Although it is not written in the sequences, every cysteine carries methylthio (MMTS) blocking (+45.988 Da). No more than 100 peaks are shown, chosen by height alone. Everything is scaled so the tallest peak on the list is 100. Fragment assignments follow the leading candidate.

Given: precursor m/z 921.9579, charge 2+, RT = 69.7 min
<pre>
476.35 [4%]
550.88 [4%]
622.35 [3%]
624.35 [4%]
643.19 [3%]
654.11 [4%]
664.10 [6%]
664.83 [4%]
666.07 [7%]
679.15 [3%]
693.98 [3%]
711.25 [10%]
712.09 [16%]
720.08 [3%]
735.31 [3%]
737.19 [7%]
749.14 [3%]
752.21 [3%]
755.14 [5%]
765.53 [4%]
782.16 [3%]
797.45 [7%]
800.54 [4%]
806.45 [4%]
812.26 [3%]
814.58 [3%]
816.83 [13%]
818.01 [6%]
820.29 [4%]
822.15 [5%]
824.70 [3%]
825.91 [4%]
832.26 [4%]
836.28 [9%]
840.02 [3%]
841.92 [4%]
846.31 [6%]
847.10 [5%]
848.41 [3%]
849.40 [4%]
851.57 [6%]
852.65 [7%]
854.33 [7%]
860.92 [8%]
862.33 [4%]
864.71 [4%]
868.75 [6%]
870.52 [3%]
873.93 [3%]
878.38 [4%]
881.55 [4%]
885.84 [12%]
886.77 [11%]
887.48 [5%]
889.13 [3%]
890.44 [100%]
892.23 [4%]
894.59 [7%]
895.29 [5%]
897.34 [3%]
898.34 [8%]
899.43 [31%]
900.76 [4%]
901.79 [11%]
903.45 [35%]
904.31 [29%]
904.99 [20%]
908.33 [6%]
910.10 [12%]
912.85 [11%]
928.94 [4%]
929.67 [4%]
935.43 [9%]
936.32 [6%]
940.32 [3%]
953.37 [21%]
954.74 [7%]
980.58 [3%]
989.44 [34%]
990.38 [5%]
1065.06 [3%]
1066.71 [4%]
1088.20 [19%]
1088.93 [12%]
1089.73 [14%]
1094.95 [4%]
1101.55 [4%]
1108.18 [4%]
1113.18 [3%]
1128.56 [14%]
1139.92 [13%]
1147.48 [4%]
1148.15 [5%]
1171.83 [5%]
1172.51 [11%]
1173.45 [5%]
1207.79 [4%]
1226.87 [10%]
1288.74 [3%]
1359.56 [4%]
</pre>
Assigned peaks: 890.44 [y7], 989.44 [y8], 1288.74 [y11], 953.37 [b10], 624.35 [b7-18], 935.43 [b10-18], 912.85 [parent-18(2+)], 936.32 [b10-18 13C], 990.38 [y8 13C]
ID: LGALEASIVVPEPECNR - 90%
PTMs: only the fixed ones; Intensity explained: 24%; Backbone bonds with an ion: 3 of 16; Organism: Caenorhabditis elegans

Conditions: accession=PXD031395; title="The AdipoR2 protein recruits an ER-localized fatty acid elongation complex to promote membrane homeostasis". The study covers Caenorhabditis elegans and Homo sapiens. Sample conditions: material: whole worms; extract: anti-HA immunoprecipitate; method: Orbitrap Fusion, CID ion trap. Digested with trypsin. Dissociation method: CID. MS2 resolution: low (0.5 m/z tolerance).